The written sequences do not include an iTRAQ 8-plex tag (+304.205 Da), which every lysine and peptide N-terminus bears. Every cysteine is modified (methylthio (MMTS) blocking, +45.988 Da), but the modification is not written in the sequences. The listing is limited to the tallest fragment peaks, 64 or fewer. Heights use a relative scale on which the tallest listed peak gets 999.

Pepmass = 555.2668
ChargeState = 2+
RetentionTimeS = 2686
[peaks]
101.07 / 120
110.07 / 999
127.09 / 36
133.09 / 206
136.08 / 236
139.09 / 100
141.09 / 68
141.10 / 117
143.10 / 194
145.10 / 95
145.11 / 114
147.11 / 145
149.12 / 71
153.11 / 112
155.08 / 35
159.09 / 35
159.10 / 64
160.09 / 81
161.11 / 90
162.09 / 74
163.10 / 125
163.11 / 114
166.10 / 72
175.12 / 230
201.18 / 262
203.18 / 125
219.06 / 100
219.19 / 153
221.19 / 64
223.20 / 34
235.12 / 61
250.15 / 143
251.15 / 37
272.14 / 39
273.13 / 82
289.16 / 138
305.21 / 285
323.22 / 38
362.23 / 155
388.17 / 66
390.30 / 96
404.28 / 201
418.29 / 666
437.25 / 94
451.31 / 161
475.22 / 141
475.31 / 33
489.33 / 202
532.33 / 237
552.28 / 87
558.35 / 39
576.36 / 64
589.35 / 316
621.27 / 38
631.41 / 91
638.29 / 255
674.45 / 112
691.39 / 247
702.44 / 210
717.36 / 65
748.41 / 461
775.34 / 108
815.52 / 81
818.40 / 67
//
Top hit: IASDGPCP (prob. 95%)
Mods: only the fixed ones
Precursor error: -0.8 ppm
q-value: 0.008
From protein: Serine protease inhibitor Kazal-type 4 (SPINK4, A0A0V1IBM3)
Residues: 114-121
Organism: Trichinella pseudospiralis
Specificity: one end was not made by the enzyme
Order not shown by the fragments: P6-P8
Peak identities:
ion	m/z
tag ion	305.21
a1+	390.30
b1+	418.29
b2+	489.33
b3-H2O+	558.35
b3+	576.36
b4+	691.39
b5+	748.41

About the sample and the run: The sample analysed here came from Trichinella pseudospiralis. Conditions of this sample: material: excretory-secretory products of muscle larvae; time: muscle larva stage; isolates mixed: USA, Australia, Russia (2 channels each). Protease used: trypsin. The mass spectrometer used for acquisition was Q Exactive.